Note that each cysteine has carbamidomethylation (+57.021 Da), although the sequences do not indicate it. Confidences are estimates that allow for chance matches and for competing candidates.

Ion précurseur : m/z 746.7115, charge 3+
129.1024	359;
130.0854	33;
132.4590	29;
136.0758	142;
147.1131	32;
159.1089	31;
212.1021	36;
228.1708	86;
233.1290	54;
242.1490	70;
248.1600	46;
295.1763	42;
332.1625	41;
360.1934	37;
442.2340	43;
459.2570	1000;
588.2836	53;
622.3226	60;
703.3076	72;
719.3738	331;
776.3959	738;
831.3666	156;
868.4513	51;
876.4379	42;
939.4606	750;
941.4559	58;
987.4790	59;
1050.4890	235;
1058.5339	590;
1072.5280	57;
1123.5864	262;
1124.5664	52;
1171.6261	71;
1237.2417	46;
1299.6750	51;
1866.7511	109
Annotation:
- y1-H2O, 129.1024
- y1-NH3, 130.0854
- imm Y, 136.0758
- y1, 147.1131
- int(PN), 212.1021
- b2, 228.1708
- int(IQ), 242.1490
- y2, 248.1600
- int(PFS), 332.1625
- y6 2+, 360.1934
- y4-NH3, 442.2340
- y4, 459.2570
- int(PFSQQ), 588.2836
- y5, 622.3226
- int(PFSQQD), 703.3076
- y6, 719.3738
- y7, 776.3959
- y8, 939.4606
- b9, 987.4790
- y9-NH3, 1050.4890
- b10, 1058.5339
- b11, 1171.6261
- b12, 1299.6750
Possible identities:
  VKPFSQQDGAIQYGPYPNTK [0.99]
Monoisotopic mass: 2237.1117 Da
Share of listed intensity explained: 83%
Source protein: Dolichyl-diphosphooligosaccharide--protein glycosyltransferase subunit 1 (LOC113496782, A0A7E5VU81)
Species: Trichoplusia ni
Order taken from the database: V1-K2, P3-G9, P17-N18

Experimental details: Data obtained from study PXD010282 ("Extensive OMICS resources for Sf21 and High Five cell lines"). The study's record names Spodoptera frugiperda and Trichoplusia ni. Sample conditions: strain: High Five; material: cells; extract: tryptic peptides, high pH reversed-phase prefractionated; method: MaxQuant Andromeda peak list, HCD FTMS. The proteins had been digested by trypsin. The software merged each recognised isotope cluster into one peak at charge 1.